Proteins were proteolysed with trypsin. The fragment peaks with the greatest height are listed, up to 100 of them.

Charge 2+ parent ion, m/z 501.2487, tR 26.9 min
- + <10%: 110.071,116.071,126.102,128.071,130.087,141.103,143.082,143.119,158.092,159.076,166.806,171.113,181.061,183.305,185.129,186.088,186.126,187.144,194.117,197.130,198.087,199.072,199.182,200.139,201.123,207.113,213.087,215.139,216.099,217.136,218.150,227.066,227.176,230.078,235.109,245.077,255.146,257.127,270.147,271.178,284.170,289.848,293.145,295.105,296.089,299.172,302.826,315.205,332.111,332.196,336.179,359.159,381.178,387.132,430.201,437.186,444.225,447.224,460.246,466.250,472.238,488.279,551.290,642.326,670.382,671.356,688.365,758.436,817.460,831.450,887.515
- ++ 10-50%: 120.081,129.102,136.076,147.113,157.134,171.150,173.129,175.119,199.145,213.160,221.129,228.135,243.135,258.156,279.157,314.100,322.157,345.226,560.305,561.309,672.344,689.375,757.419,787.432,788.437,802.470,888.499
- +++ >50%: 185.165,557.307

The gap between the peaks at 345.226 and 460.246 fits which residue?
The observed gap, 115.020, agrees with the residue mass of aspartate (D), 115.027.

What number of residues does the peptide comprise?
Its length is 9 residues.

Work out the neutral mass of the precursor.
1000.483 Da, obtained as 2 × (m/z − 1.00728).

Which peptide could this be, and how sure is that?
EDSLPDGLR 99%

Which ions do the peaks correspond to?
y1-NH3 at 158.092; y1 at 175.119; b2-H2O at 227.066; b2 at 245.077; y5-H2O++ at 270.147; y2-NH3 at 271.178; y5++ at 279.157; b3-H2O at 314.100; b3 at 332.111; y3 at 345.226; y4 at 460.246; y5 at 557.307; y6 at 670.382; y7 at 757.419

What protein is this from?
Puromycin-sensitive aminopeptidase (Psa-RC, E8NH92), residues 386 to 394; it is shared, with other genes numbering 2.